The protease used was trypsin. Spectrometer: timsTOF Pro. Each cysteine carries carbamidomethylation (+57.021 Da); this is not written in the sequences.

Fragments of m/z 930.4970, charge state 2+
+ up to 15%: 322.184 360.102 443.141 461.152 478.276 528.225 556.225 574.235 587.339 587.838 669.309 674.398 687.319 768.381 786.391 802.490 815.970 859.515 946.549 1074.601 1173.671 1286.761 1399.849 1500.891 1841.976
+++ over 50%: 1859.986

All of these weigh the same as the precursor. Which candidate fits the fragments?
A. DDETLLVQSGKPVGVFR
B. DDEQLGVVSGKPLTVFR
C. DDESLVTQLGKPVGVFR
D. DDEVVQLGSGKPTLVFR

Candidate A.

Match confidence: 99%
Annotated peaks: y2+ at 322.184, b3+ at 360.102, b4-H2O+ at 443.141, b4+ at 461.152, y4+ at 478.276, b5-H2O+ at 556.225, b5+ at 574.235, y11++ at 587.339, y11++ 13C at 587.838, b6-H2O+ at 669.309, y6+ at 674.398, b6+ at 687.319, b7-H2O+ at 768.381, b7+ at 786.391, y7+ at 802.490, y8+ at 859.515, y9+ at 946.549, y10+ at 1074.601, y11+ at 1173.671, y12+ at 1286.761, y13+ at 1399.849, y14+ at 1500.891, p+ at 1859.986